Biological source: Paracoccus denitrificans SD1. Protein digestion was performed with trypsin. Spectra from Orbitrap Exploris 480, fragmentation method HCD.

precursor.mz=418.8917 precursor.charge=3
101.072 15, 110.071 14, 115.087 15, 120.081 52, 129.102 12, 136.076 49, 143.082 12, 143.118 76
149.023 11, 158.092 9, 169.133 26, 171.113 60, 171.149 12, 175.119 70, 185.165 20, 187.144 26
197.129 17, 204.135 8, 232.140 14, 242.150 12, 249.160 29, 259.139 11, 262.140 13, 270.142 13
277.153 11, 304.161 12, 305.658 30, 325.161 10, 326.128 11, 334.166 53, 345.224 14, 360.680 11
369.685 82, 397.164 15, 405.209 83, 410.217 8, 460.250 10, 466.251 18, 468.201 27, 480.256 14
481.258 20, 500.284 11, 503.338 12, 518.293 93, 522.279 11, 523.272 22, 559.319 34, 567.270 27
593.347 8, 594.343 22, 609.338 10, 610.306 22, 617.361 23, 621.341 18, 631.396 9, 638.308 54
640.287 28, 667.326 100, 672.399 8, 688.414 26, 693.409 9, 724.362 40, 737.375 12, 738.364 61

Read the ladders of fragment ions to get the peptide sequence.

The uncharged mass of the precursor at m/z 418.8917 (3+) is 1253.653 Da.

Here is the y series, read from the C-terminus and starting from water plus a proton (19.018):
y1 175.119: +156.101 = R
y2 304.161: +129.042 = E
y3 405.209: +101.048 = T
y4 518.293: +113.084 = L/I
y5 617.361: +99.068 = V
Spacing between the final y ion and MH+: 637.30 = residues not identified by this step

From a start of one proton (1.007), the b ions read from the N-terminal end:
b? 326.128: +325.121 = residues not identified by this step
b? 397.164: +71.036 = A
b? 468.201: +71.037 = A
b? 567.270: +99.069 = V
b? 638.308: +71.038 = A
b? 737.375: +99.067 = V

Putting the steps together: (325.121 Da)AAVAVLTER. This is not a full sequence. Leu and Ile weigh the same, so both are written L.

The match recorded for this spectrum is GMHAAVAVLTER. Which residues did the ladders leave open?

GMH weighs 325.121, for the gap of 325.121.
The peptide's calculated mass is 1253.655 Da.

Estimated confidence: confident
Peak identities: 175.119 [y1]; 304.161 [y2]; 405.209 [y3]; 518.293 [y4]; 617.361 [y5]; 326.128 [b3]; 397.164 [b4]; 468.201 [b5]; 567.270 [b6]; 638.308 [b7]; 737.375 [b8]; 158.092 [y1-NH3]; 500.284 [y4-H2O]; 242.150 [int. AAV]; 110.071 [imm(H)]